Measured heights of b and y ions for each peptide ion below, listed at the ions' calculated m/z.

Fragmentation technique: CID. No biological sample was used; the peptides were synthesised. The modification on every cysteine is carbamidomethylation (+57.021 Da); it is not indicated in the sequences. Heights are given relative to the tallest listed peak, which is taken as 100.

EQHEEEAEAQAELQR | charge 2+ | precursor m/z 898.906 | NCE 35
303.178 (1) (y2)
395.167 (6) (b3)
408.222 (1) (y7 2+)
416.262 (14) (y3)
472.743 (6) (y8 2+)
508.262 (1) (y9 2+)
524.210 (6) (b4)
527.210 (1) (b9 2+)
545.304 (18) (y4)
591.239 (1) (b10 2+)
616.341 (22) (y5)
637.305 (3) (y11 2+)
653.253 (6) (b5)
691.279 (1) (b12 2+)
701.826 (3) (y12 2+)
744.400 (20) (y6)
747.821 (4) (b13 2+)
770.355 (100) (y13 2+)
782.295 (14) (b6)
811.850 (2) (b14 2+)
815.437 (43) (y7)
834.385 (26) (y14 2+)
853.332 (12) (b7)
944.480 (20) (y8)
982.375 (16) (b8)
1015.517 (34) (y9)
1053.412 (12) (b9)
1144.559 (23) (y10)
1181.471 (14) (b10)
1252.508 (10) (b11)
1273.602 (27) (y11)
1381.550 (8) (b12)
1402.645 (18) (y12)
1494.634 (4) (b13)
1539.703 (4) (y13)
1622.693 (7) (b14)
1667.762 (1) (y14)

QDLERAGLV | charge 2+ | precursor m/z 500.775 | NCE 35
231.170 (14) (y2)
244.093 (17) (b2)
258.169 (1) (y5 2+)
288.192 (9) (y3)
357.177 (15) (b3)
357.182 (15) (b6 2+)
359.229 (18) (y4)
379.232 (7) (y7 2+)
436.745 (2) (y8 2+)
442.235 (100) (b8 2+)
486.219 (9) (b4)
515.330 (52) (y5)
642.321 (8) (b5)
644.373 (38) (y6)
713.358 (6) (b6)
757.457 (41) (y7)
770.379 (7) (b7)
872.484 (5) (y8)
883.463 (10) (b8)

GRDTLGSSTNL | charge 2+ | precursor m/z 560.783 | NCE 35
214.130 (1) (b2)
246.145 (12) (y2)
272.148 (1) (b5 2+)
300.659 (1) (b6 2+)
329.157 (2) (b3)
344.175 (1) (b7 2+)
347.193 (6) (y3)
387.691 (1) (b8 2+)
430.204 (6) (b4)
434.225 (13) (y4)
438.215 (1) (b9 2+)
495.236 (34) (b10 2+)
521.257 (11) (y5)
532.273 (1) (y10 2+)
543.289 (100) (b5)
578.278 (13) (y6)
600.310 (9) (b6)
687.342 (23) (b7)
691.362 (4) (y7)
774.374 (14) (b8)
792.410 (1) (y8)
875.422 (25) (b9)
907.437 (2) (y9)
989.465 (4) (b10)